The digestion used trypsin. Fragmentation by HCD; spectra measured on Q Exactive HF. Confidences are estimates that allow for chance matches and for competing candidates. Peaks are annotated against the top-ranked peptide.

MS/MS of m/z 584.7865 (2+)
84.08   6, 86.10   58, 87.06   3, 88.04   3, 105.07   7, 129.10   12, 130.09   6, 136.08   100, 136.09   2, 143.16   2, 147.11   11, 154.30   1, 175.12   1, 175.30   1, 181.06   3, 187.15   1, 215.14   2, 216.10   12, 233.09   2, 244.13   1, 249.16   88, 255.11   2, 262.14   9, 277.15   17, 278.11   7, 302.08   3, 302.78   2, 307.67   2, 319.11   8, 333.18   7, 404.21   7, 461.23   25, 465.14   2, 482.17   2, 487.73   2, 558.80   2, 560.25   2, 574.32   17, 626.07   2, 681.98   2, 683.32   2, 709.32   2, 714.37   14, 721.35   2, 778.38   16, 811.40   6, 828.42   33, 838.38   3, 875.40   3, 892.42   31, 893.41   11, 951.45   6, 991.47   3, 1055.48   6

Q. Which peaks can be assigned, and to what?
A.
mz,ion
147.11,y1
262.14,y2
333.18,y3
404.21,y4
461.23,y5
574.32,y6
721.35,y7
778.38,y8
892.42,y9
1055.48,y10
277.15,b2
129.10,y1-H2O
130.09,y1-NH3
244.13,y2-H2O
828.42,y9-CH4SO
875.40,y9-NH3
249.16,a2
278.11,int(YN)
319.11,int(NGM(ox))
482.17,int(YNGM(ox))
84.08,Imm-K-NH3
86.10,Imm-L/I
87.06,Imm-N
88.04,Imm-D
136.08,Imm-Y

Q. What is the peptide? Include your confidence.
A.
#1 LYNGM(ox)IGAADK	0.99

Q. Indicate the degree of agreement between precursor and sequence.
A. With a calculated m/z of 584.7870, the error comes to -0.8 ppm.

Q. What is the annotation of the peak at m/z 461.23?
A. m/z 461.23 is assigned as y5, that is, the last 5 residues (GAADK), charge 1+.

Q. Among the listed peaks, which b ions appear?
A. b2.

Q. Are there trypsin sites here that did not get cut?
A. No site was missed.